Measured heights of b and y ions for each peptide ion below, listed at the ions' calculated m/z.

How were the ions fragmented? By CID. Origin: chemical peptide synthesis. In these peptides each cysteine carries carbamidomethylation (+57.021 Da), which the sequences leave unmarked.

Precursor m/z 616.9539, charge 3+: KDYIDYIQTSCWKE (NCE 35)
m=851.401 h=1000 b13++
m=798.367 h=183 b6+
m=787.353 h=148 b12++
m=810.345 h=134 y6+
m=520.258 h=118 b8++
m=520.277 h=118 b4+
m=911.451 h=108 b7+
m=709.297 h=80 y5+
m=570.782 h=75 b9++
m=456.229 h=74 b7++
m=938.404 h=65 y7+
m=469.705 h=61 y7++
m=276.155 h=49 y2+
m=462.235 h=48 y3+
m=607.779 h=47 y9++
m=694.314 h=41 b11++
m=635.304 h=32 b5+
m=405.676 h=29 y6++
m=1039.510 h=26 b8+
m=355.152 h=18 y5++
m=622.265 h=18 y4+
m=526.247 h=17 y8++
m=1140.557 h=9 b9+
m=665.293 h=9 y10++
m=860.880 h=8 y13++
m=399.687 h=7 b6++
m=407.193 h=6 b3+
m=1573.699 h=6 b12+
m=721.835 h=5 y11++
m=244.129 h=4 b2+
m=311.636 h=4 y4++
m=1227.589 h=4 b10+
m=318.155 h=3 b5++
m=803.366 h=3 y12++
m=1051.488 h=2 y8+
m=231.621 h=2 y3++
m=1387.620 h=2 b11+
m=1329.578 h=1 y10+

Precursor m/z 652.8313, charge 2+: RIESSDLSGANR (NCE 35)
m=617.337 h=1000 y6+
m=688.326 h=953 b6+
m=906.428 h=201 y9+
m=399.235 h=116 b3+
m=1148.554 h=113 y11+
m=1130.544 h=111 b11+
m=1016.501 h=87 b10+
m=1035.470 h=85 y10+
m=888.442 h=84 b8+
m=801.410 h=73 b7+
m=504.252 h=52 y5+
m=945.464 h=49 b9+
m=417.220 h=37 y4+
m=573.299 h=37 b5+
m=819.396 h=34 y8+
m=486.267 h=28 b4+
m=732.363 h=24 y7+
m=270.192 h=19 b2+
m=401.209 h=16 b7++
m=289.162 h=8 y2+
m=473.235 h=7 b9++
m=360.199 h=7 y3+
m=508.754 h=7 b10++
m=309.172 h=2 y6++
m=344.667 h=2 b6++
m=518.239 h=1 y10++
m=410.201 h=1 y8++

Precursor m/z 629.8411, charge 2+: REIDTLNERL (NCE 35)
m=514.262 h=1000 b4+
m=745.420 h=818 y6+
m=564.294 h=244 b9++
m=971.479 h=165 b8+
m=728.394 h=122 b6+
m=288.203 h=113 y2+
m=842.437 h=101 b7+
m=1102.574 h=61 y9+
m=399.235 h=58 b3+
m=615.310 h=56 b5+
m=973.531 h=51 y8+
m=286.151 h=47 b2+
m=860.447 h=44 y7+
m=417.246 h=40 y3+
m=644.373 h=26 y5+
m=531.289 h=22 y4+
m=421.722 h=9 b7++
m=487.269 h=9 y8++
m=486.243 h=8 b8++
m=308.158 h=5 b5++
m=373.214 h=3 y6++

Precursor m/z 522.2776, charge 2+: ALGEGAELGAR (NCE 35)
m=859.427 h=1000 y9+
m=673.363 h=878 y7+
m=430.217 h=355 y9++
m=545.304 h=281 y5+
m=303.178 h=272 y3+
m=416.262 h=213 y4+
m=371.193 h=209 b4+
m=741.378 h=161 b8+
m=185.128 h=157 b2+
m=616.341 h=151 y6+
m=486.759 h=135 y10++
m=802.405 h=123 y8+
m=628.294 h=100 b7+
m=499.251 h=98 b6+
m=242.150 h=70 b3+
m=246.156 h=45 y2+
m=798.399 h=45 b9+
m=869.436 h=42 b10+
m=175.119 h=34 y1+
m=428.214 h=30 b5+
m=308.674 h=19 y6++
m=401.706 h=9 y8++
m=337.185 h=4 y7++
m=972.511 h=2 y10+
m=273.156 h=1 y5++

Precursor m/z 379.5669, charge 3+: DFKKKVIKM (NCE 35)
m=437.799 h=1000 y7++
m=494.321 h=945 b8++
m=309.704 h=331 y5++
m=324.197 h=327 b5++
m=490.306 h=278 y4+
m=373.732 h=241 b6++
m=373.751 h=241 y6++
m=150.058 h=189 y1+
m=511.333 h=179 y8++
m=391.198 h=162 b3+
m=391.237 h=162 y3+
m=278.153 h=129 y2+
m=519.293 h=102 b4+
m=430.274 h=72 b7++
m=618.401 h=64 y5+
m=263.103 h=64 b2+
m=245.657 h=62 y4++
m=859.540 h=61 b7+
m=746.456 h=49 b6+
m=746.496 h=49 y6+
m=260.150 h=32 b4++
m=647.388 h=24 b5+
m=196.102 h=3 b3++
m=196.122 h=3 y3++
m=139.580 h=1 y2++

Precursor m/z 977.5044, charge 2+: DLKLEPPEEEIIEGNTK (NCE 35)
m=1355.669 h=1000 y12+
m=599.340 h=332 b5+
m=919.991 h=237 y16++
m=1484.712 h=126 y13+
m=863.449 h=116 y15++
m=470.297 h=90 b4+
m=452.243 h=71 y8++
m=1597.796 h=61 y14+
m=581.285 h=39 y10++
m=1258.616 h=39 y11+
m=904.452 h=38 b16++
m=922.488 h=36 b8+
m=903.478 h=35 y8+
m=1535.784 h=34 b13+
m=1406.741 h=32 b12+
m=678.338 h=31 y12++
m=419.225 h=29 y4+
m=548.267 h=25 y5+
m=1293.657 h=20 b11+
m=1032.521 h=19 y9+
m=357.213 h=18 b3+
m=661.352 h=17 y6+
m=696.393 h=16 b6+
m=1180.573 h=16 b10+
m=774.436 h=15 y7+
m=799.401 h=14 y14++
m=742.859 h=14 y13++
m=1161.563 h=12 y10+
m=1051.531 h=9 b9+
m=1807.896 h=8 b16+
m=647.332 h=8 b11++
m=793.445 h=7 b7+
m=516.764 h=6 y9++
m=768.396 h=6 b13++
m=629.812 h=5 y11++
m=526.269 h=4 b9++
m=461.748 h=4 b8++
m=1592.805 h=3 b14+
m=1706.848 h=2 b15+
m=362.203 h=1 y3+

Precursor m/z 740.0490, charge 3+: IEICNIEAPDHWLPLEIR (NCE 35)
m=988.507 h=1000 y16++
m=931.965 h=486 y15++
m=673.864 h=351 y11++
m=851.949 h=296 y14++
m=627.382 h=237 y5+
m=638.346 h=209 y10++
m=1053.028 h=120 y17++
m=794.928 h=119 y13++
m=243.134 h=103 b2+
m=796.382 h=68 b13++
m=926.546 h=50 y7+
m=630.292 h=50 b5+
m=288.203 h=49 y2+
m=872.418 h=43 b7+
m=943.455 h=35 b8+
m=965.972 h=35 b16++
m=532.306 h=33 y8++
m=356.218 h=29 b3+
m=516.249 h=17 b4+
m=530.330 h=15 y4+
m=1275.684 h=13 y10+
m=901.451 h=11 b15++
m=417.246 h=10 y3+
m=844.909 h=9 b14++
m=1040.508 h=9 b9+
m=1155.535 h=7 b10+
m=1063.605 h=6 y8+
m=1591.757 h=5 b13+
m=1292.594 h=4 b11+
m=1178.632 h=4 y9+
m=743.376 h=4 b6+
m=1478.673 h=3 b12+
m=1688.810 h=3 b14+
m=1346.722 h=1 y11+
m=1475.764 h=1 y12+
m=739.840 h=1 b12++
m=1801.894 h=1 b15+